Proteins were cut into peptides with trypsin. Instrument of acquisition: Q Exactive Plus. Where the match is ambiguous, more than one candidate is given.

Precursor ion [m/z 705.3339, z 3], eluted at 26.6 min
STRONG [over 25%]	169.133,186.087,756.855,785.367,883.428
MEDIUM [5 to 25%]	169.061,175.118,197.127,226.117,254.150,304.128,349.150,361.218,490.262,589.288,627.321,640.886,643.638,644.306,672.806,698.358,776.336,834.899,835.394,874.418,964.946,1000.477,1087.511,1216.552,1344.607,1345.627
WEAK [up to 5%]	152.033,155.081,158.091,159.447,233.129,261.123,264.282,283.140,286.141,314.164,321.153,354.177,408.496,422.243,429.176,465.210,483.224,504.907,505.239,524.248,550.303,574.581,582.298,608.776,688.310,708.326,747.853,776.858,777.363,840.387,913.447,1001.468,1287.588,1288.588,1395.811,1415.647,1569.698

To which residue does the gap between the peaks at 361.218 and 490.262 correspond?
Gap of 129.044 observed, consistent with residue mass 129.043 for glutamate (E).

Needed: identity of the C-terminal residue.
Residue: arginine (R).

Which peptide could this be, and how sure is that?
ANYPVGPAGAESSQSAHESVR
Posterior probability: 0.99

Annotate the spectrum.
175.118: y1, 361.218: y3, 490.262: y4, 627.321: y5, 314.164: y5++, 698.358: y6, 913.447: y8, 1000.477: y9, 1087.511: y10, 1216.552: y11, 608.776: y11++, 1287.588: y12, 1344.607: y13, 672.806: y13++, 1415.647: y14, 708.326: y14++, 756.855: y15++, 785.367: y16++, 834.899: y17++, 883.428: y18++, 589.288: y18+++, 964.946: y19++, 643.638: y19+++, 186.087: b2, 349.150: b3, 747.853: y15-H2O++, 776.858: y16-NH3++, 874.418: y18-H2O++, 169.061: b2-NH3, 429.176: b4-NH3, 158.091: a2, 321.153: a3, 155.081: internal-GP, 169.133: internal-PV-CO, 197.127: internal-PV, 226.117: internal-GPA, 233.129: internal-YP-CO, 254.150: internal-PVG, 261.123: internal-YP, 283.140: internal-GPAG, 777.363: y16-NH3++ isotope, 835.394: y17++ isotope, 1288.588: y12 isotope